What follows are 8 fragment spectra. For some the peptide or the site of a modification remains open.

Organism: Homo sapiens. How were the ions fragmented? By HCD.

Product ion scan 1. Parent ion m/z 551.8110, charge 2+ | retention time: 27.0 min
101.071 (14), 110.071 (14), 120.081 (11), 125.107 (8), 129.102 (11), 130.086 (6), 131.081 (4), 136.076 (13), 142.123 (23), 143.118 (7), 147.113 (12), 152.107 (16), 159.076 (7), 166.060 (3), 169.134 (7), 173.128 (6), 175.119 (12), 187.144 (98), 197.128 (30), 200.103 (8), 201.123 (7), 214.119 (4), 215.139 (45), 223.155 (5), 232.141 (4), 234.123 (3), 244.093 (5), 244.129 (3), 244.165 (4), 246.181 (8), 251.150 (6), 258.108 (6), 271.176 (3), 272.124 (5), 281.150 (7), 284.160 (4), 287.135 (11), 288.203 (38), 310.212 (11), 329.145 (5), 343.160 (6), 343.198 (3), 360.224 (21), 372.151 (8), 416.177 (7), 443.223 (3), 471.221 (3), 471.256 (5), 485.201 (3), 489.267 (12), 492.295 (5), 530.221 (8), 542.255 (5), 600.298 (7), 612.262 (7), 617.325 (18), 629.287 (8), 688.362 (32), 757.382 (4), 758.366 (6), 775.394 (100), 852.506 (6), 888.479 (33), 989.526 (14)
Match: LTISAQENVK
Probability correct: 99%
Monoisotopic mass: 1101.6030 Da | Explained intensity: 70% | Taxon: Homo sapiens
Annotated peaks:
101.071 14 imm(Q)
110.071 14 unknown
120.081 11 unknown
125.107 8 unknown
129.102 11 y1-H2O
130.086 6 y1-NH3
131.081 4 int SA-CO
136.076 13 unknown
142.123 23 unknown
143.118 7 unknown
147.113 12 y1
152.107 16 unknown
159.076 7 int SA
166.060 3 unknown
169.134 7 unknown
173.128 6 int IS-CO
175.119 12 unknown
187.144 98 a2
197.128 30 b2-H2O
200.103 8 int AQ
201.123 7 int IS
214.119 4 int NV
215.139 45 b2
223.155 5 unknown
232.141 4 unknown
234.123 3 unknown
244.093 5 int EN
244.129 3 unknown
244.165 4 unknown
246.181 8 y2
251.150 6 unknown
258.108 6 int QE
271.176 3 unknown
272.124 5 unknown
281.150 7 unknown
284.160 4 unknown
287.135 11 int SAQ
288.203 38 unknown
310.212 11 b3-H2O
329.145 5 int AQE
343.160 6 int ENV
343.198 3 y3-NH3
360.224 21 y3
372.151 8 int QEN
416.177 7 int SAQE
443.223 3 unknown
471.221 3 int QENV
471.256 5 y4-H2O
485.201 3 unknown
489.267 12 y4
492.295 5 unknown
530.221 8 unknown
542.255 5 unknown
600.298 7 y5-NH3
612.262 7 unknown
617.325 18 y5
629.287 8 unknown
688.362 32 y6
757.382 4 y7-H2O
758.366 6 y7-NH3
775.394 100 y7
852.506 6 unknown
888.479 33 y8
989.526 14 y9

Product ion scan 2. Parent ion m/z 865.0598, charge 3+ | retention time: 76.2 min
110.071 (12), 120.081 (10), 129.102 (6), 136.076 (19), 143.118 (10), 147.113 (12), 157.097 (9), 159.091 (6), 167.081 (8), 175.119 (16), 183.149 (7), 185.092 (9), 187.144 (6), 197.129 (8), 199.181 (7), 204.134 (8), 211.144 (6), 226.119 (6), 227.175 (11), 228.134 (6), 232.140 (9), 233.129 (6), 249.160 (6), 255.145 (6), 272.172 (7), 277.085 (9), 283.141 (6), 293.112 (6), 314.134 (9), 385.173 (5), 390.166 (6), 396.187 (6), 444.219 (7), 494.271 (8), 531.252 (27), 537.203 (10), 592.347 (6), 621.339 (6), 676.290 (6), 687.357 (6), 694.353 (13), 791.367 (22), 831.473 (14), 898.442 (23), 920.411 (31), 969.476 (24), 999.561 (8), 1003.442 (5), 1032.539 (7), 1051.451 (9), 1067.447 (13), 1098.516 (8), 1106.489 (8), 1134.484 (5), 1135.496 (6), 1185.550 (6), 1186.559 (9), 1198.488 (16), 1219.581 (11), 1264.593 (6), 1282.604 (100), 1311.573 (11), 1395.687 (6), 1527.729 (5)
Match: RDTASPYEM(ox)MLPSEAGFAEYVGR
Probability correct: 60%
Alternative assignments: RDTASPYEMM(ox)LPSEAGFAEYVGR (35%)
Taxon: Homo sapiens
Annotated peaks (best match):
110.071 12 unknown
120.081 10 imm(F)
129.102 6 int VG-CO
136.076 19 imm(Y)
143.118 10 unknown
147.113 12 unknown
157.097 9 int VG
159.091 6 unknown
167.081 8 int SP-H2O
175.119 16 y1
183.149 7 int LP-CO
185.092 9 int SP
187.144 6 unknown
197.129 8 unknown
199.181 7 unknown
204.134 8 unknown
211.144 6 int LP
226.119 6 unknown
227.175 11 unknown
228.134 6 unknown
232.140 9 y2
233.129 6 unknown
249.160 6 unknown
255.145 6 unknown
272.172 7 unknown
277.085 9 int EM(ox)
283.141 6 unknown
293.112 6 int YE
314.134 9 int PSE
385.173 5 int PSEA
390.166 6 int PYE
396.187 6 b7^2
444.219 7 b4
494.271 8 y4
531.252 27 b5
537.203 10 int PYEM(ox)
592.347 6 unknown
621.339 6 unknown
676.290 6 unknown
687.357 6 unknown
694.353 13 y6
791.367 22 b7
831.473 14 unknown
898.442 23 y8
920.411 31 b8
969.476 24 y9
999.561 8 unknown
1003.442 5 b9-CH4SO
1032.539 7 unknown
1051.451 9 unknown
1067.447 13 b9
1098.516 8 y10
1106.489 8 unknown
1134.484 5 b10-CH4SO
1135.496 6 b10-CH4SO iso1
1185.550 6 y11
1186.559 9 y11 iso1
1198.488 16 b10
1219.581 11 unknown
1264.593 6 y12-H2O
1282.604 100 y12
1311.573 11 b11
1395.687 6 y13
1527.729 5 unknown

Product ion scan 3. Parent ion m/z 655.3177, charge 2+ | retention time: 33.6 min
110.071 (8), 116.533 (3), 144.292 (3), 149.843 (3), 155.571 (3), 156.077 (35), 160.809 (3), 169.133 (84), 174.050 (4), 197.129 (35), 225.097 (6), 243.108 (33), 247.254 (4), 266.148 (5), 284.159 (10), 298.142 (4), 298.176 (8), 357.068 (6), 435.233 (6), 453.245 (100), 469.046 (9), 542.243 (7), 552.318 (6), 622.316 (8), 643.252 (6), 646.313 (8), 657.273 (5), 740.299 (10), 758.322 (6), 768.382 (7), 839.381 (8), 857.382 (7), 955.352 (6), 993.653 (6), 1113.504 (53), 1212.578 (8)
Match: PVSEEDTVPLSH
Probability correct: 99%
Monoisotopic mass: 1308.6198 Da | Explained intensity: 87% | Taxon: Homo sapiens
Annotated peaks:
110.071 8 imm(H)
116.533 3 unknown
144.292 3 unknown
149.843 3 unknown
155.571 3 unknown
156.077 35 y1
160.809 3 unknown
169.133 84 a2
174.050 4 unknown
197.129 35 b2
225.097 6 y2-H2O
243.108 33 y2
247.254 4 unknown
266.148 5 b3-H2O
284.159 10 b3
298.142 4 unknown
298.176 8 int TVP
357.068 6 unknown
435.233 6 y4-H2O
453.245 100 y4
469.046 9 unknown
542.243 7 b5
552.318 6 y5
622.316 8 unknown
643.252 6 unknown
646.313 8 precursor-H2O^2
657.273 5 b6
740.299 10 b7-H2O
758.322 6 b7
768.382 7 y7
839.381 8 b8-H2O
857.382 7 b8
955.352 6 unknown
993.653 6 unknown
1113.504 53 y10
1212.578 8 y11

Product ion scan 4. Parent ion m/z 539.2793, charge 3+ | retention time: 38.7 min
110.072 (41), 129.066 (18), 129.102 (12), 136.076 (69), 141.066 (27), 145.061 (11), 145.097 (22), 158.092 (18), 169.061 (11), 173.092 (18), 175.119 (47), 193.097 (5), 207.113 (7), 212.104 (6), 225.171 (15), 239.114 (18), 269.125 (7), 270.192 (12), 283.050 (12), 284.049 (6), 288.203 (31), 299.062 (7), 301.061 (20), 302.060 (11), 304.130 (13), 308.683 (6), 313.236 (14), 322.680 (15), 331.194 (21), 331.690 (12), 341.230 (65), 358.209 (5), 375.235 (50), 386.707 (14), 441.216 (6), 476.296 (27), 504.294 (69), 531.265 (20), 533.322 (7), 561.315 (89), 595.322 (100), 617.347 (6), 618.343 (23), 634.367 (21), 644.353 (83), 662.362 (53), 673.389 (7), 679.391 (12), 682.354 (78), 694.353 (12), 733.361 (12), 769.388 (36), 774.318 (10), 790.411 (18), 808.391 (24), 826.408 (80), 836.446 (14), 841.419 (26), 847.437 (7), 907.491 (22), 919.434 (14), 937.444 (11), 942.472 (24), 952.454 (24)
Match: RIAYGTQGSSGYSLR
Probability correct: 99%
Monoisotopic mass: 1614.8114 Da | Explained intensity: 65% | Taxon: Homo sapiens
Annotated peaks:
110.072 41 unknown
129.066 18 unknown
129.102 12 unknown
136.076 69 imm(Y)
141.066 27 unknown
145.061 11 int GS
145.097 22 unknown
158.092 18 y1-NH3
169.061 11 unknown
173.092 18 unknown
175.119 47 y1
193.097 5 unknown
207.113 7 unknown
212.104 6 unknown
225.171 15 unknown
239.114 18 unknown
269.125 7 unknown
270.192 12 b2
283.050 12 unknown
284.049 6 unknown
288.203 31 y2
299.062 7 unknown
301.061 20 unknown
302.060 11 unknown
304.130 13 unknown
308.683 6 unknown
313.236 14 a3
322.680 15 b6-H2O^2
331.194 21 unknown
331.690 12 unknown
341.230 65 b3
358.209 5 y3-NH3
375.235 50 y3
386.707 14 b7-H2O^2
441.216 6 unknown
476.296 27 a4
504.294 69 b4
531.265 20 unknown
533.322 7 a5
561.315 89 b5
595.322 100 y5
617.347 6 unknown
618.343 23 unknown
634.367 21 a6
644.353 83 b6-H2O
662.362 53 b6
673.389 7 unknown
679.391 12 unknown
682.354 78 y6
694.353 12 unknown
733.361 12 unknown
769.388 36 y7
774.318 10 unknown
790.411 18 unknown
808.391 24 y8-H2O
826.408 80 y8
836.446 14 unknown
841.419 26 unknown
847.437 7 b8
907.491 22 unknown
919.434 14 unknown
937.444 11 y9-NH3
942.472 24 unknown
952.454 24 unknown

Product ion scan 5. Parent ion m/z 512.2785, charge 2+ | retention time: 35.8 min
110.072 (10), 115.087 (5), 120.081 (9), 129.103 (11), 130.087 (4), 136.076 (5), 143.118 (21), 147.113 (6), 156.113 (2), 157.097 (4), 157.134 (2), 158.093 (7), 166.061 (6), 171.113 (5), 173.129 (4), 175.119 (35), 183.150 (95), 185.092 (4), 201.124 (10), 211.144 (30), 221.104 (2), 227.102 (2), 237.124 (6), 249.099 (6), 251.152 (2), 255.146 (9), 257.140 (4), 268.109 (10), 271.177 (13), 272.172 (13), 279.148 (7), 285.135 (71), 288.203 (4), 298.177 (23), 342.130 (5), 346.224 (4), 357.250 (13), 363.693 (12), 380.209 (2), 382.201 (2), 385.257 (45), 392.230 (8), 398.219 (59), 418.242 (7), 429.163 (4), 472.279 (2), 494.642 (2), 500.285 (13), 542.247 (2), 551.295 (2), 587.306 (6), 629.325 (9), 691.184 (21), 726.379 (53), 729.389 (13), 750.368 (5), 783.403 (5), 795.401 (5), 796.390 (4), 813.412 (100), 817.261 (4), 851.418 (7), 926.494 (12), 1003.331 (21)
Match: PISPEDLPR
Probability correct: 99%
Monoisotopic mass: 1022.5397 Da | Explained intensity: 56% | Taxon: Homo sapiens
Annotated peaks:
110.072 10 unknown
115.087 5 unknown
120.081 9 unknown
129.103 11 unknown
130.087 4 unknown
136.076 5 unknown
143.118 21 unknown
147.113 6 unknown
156.113 2 unknown
157.097 4 int SP-CO
157.134 2 unknown
158.093 7 y1-NH3
166.061 6 unknown
171.113 5 unknown
173.129 4 int IS-CO
175.119 35 y1
183.150 95 a2
185.092 4 int SP
201.124 10 int IS
211.144 30 b2
221.104 2 unknown
227.102 2 int PE
237.124 6 unknown
249.099 6 unknown
251.152 2 unknown
255.146 9 y2-NH3
257.140 4 unknown
268.109 10 unknown
271.177 13 unknown
272.172 13 y2
279.148 7 unknown
285.135 71 unknown
288.203 4 unknown
298.177 23 b3
342.130 5 int PED
346.224 4 unknown
357.250 13 unknown
363.693 12 y6^2
380.209 2 unknown
382.201 2 unknown
385.257 45 y3
392.230 8 unknown
398.219 59 unknown
418.242 7 unknown
429.163 4 int SPED
472.279 2 unknown
494.642 2 unknown
500.285 13 y4
542.247 2 unknown
551.295 2 unknown
587.306 6 unknown
629.325 9 y5
691.184 21 unknown
726.379 53 y6
729.389 13 unknown
750.368 5 unknown
783.403 5 unknown
795.401 5 y7-H2O
796.390 4 y7-NH3
813.412 100 y7
817.261 4 unknown
851.418 7 unknown
926.494 12 y8
1003.331 21 unknown

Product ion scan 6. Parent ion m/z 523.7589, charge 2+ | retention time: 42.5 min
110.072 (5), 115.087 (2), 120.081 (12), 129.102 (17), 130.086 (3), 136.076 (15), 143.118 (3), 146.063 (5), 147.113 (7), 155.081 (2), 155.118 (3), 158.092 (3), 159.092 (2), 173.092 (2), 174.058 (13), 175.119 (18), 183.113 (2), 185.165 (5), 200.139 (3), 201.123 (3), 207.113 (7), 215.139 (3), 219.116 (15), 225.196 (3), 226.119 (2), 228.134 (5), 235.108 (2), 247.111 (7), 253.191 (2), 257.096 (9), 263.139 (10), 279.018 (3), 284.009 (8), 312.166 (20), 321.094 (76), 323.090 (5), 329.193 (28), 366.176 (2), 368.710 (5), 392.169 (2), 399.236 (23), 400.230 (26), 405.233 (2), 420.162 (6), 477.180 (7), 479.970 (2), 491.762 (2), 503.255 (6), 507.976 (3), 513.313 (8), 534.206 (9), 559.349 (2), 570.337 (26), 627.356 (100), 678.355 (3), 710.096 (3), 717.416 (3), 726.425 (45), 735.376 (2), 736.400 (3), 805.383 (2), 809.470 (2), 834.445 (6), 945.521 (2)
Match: (ac)-MM(ox)VGGLAPGR
Probability correct: 95%
Monoisotopic mass: 1045.5049 Da | Explained intensity: 69% | Taxon: Homo sapiens
Annotated peaks:
110.072 5 unknown
115.087 2 unknown
120.081 12 unknown
129.102 17 unknown
130.086 3 unknown
136.076 15 unknown
143.118 3 unknown
146.063 5 a1
147.113 7 unknown
155.081 2 int PG
155.118 3 unknown
158.092 3 y1-NH3
159.092 2 unknown
173.092 2 unknown
174.058 13 b1
175.119 18 y1
183.113 2 unknown
185.165 5 unknown
200.139 3 unknown
201.123 3 unknown
207.113 7 unknown
215.139 3 unknown
219.116 15 int M(ox)V-CO
225.196 3 unknown
226.119 2 int APG
228.134 5 int GGL
235.108 2 unknown
247.111 7 int M(ox)V
253.191 2 unknown
257.096 9 b2-CH4SO
263.139 10 unknown
279.018 3 unknown
284.009 8 unknown
312.166 20 y3-NH3
321.094 76 b2
323.090 5 unknown
329.193 28 y3
366.176 2 unknown
368.710 5 unknown
392.169 2 a3
399.236 23 unknown
400.230 26 y4
405.233 2 unknown
420.162 6 b3
477.180 7 b4
479.970 2 unknown
491.762 2 precursor-CH4SO^2
503.255 6 unknown
507.976 3 unknown
513.313 8 y5
534.206 9 b5
559.349 2 unknown
570.337 26 y6
627.356 100 y7
678.355 3 unknown
710.096 3 unknown
717.416 3 unknown
726.425 45 y8
735.376 2 unknown
736.400 3 unknown
805.383 2 unknown
809.470 2 unknown
834.445 6 unknown
945.521 2 unknown

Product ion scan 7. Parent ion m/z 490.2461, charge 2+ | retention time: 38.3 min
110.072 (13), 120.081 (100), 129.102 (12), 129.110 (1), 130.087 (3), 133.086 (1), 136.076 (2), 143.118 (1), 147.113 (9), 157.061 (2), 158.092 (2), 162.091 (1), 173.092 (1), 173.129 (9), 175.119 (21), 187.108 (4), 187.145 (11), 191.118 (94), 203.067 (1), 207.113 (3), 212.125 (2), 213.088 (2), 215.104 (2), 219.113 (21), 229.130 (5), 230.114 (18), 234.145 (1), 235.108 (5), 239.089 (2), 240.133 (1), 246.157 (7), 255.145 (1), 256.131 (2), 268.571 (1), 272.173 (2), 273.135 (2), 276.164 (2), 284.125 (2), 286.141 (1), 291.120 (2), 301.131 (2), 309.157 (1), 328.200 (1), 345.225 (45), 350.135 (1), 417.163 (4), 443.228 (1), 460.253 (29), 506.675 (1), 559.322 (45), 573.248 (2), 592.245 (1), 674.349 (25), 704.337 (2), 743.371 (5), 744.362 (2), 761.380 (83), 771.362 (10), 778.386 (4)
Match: AFSDVDVAR
Probability correct: 99%
Monoisotopic mass: 978.4771 Da | Explained intensity: 79% | Taxon: Homo sapiens
Annotated peaks:
110.072 13 unknown
120.081 100 imm(F)
129.102 12 unknown
129.110 1 unknown
130.087 3 unknown
133.086 1 unknown
136.076 2 unknown
143.118 1 unknown
147.113 9 unknown
157.061 2 unknown
158.092 2 y1-NH3
162.091 1 unknown
173.092 1 unknown
173.129 9 unknown
175.119 21 y1
187.108 4 int DV-CO
187.145 11 unknown
191.118 94 a2
203.067 1 int SD
207.113 3 int FS-CO
212.125 2 unknown
213.088 2 unknown
215.104 2 int DV
219.113 21 b2
229.130 5 y2-NH3
230.114 18 unknown
234.145 1 unknown
235.108 5 int FS
239.089 2 unknown
240.133 1 unknown
246.157 7 y2
255.145 1 unknown
256.131 2 unknown
268.571 1 unknown
272.173 2 unknown
273.135 2 unknown
276.164 2 unknown
284.125 2 unknown
286.141 1 int DVA
291.120 2 unknown
301.131 2 unknown
309.157 1 unknown
328.200 1 y3-NH3
345.225 45 y3
350.135 1 int FSD
417.163 4 int SDVD
443.228 1 y4-NH3
460.253 29 y4
506.675 1 unknown
559.322 45 y5
573.248 2 unknown
592.245 1 unknown
674.349 25 y6
704.337 2 unknown
743.371 5 y7-H2O
744.362 2 unknown
761.380 83 y7
771.362 10 unknown
778.386 4 unknown

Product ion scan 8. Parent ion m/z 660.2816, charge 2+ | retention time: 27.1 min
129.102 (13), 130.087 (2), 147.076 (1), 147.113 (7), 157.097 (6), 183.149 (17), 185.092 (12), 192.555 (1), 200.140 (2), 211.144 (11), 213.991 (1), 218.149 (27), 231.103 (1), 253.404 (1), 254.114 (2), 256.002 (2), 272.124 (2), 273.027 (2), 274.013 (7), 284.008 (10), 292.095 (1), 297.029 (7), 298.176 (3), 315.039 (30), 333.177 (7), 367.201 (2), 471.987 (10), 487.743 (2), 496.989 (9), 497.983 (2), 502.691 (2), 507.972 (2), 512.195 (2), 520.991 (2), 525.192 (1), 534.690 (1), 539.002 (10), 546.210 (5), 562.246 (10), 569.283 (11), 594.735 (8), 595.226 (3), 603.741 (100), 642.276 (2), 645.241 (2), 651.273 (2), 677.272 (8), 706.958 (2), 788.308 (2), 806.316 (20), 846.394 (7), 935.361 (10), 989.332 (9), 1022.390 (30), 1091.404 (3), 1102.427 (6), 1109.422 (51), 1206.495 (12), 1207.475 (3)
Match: LPSSEEDNDDAK
Probability correct: 99%
Monoisotopic mass: 1318.5525 Da | Explained intensity: 69% | Taxon: Homo sapiens
Annotated peaks:
129.102 13 y1-H2O
130.087 2 y1-NH3
147.076 1 unknown
147.113 7 y1
157.097 6 int PS-CO
183.149 17 a2
185.092 12 int PS
192.555 1 unknown
200.140 2 y2-H2O
211.144 11 b2
213.991 1 unknown
218.149 27 y2
231.103 1 unknown
253.404 1 unknown
254.114 2 int PSS-H2O
256.002 2 unknown
272.124 2 int PSS
273.027 2 unknown
274.013 7 unknown
284.008 10 unknown
292.095 1 unknown
297.029 7 unknown
298.176 3 b3
315.039 30 unknown
333.177 7 y3
367.201 2 b4-H2O
471.987 10 unknown
487.743 2 unknown
496.989 9 unknown
497.983 2 unknown
502.691 2 y9-H2O^2
507.972 2 unknown
512.195 2 unknown
520.991 2 unknown
525.192 1 unknown
534.690 1 unknown
539.002 10 unknown
546.210 5 y10-H2O^2
562.246 10 y5
569.283 11 unknown
594.735 8 y11-H2O^2
595.226 3 y11-NH3^2
603.741 100 y11^2
642.276 2 unknown
645.241 2 unknown
651.273 2 precursor-H2O^2
677.272 8 y6
706.958 2 unknown
788.308 2 y7-H2O
806.316 20 y7
846.394 7 unknown
935.361 10 y8
989.332 9 unknown
1022.390 30 y9
1091.404 3 y10-H2O
1102.427 6 unknown
1109.422 51 y10
1206.495 12 unknown
1207.475 3 unknown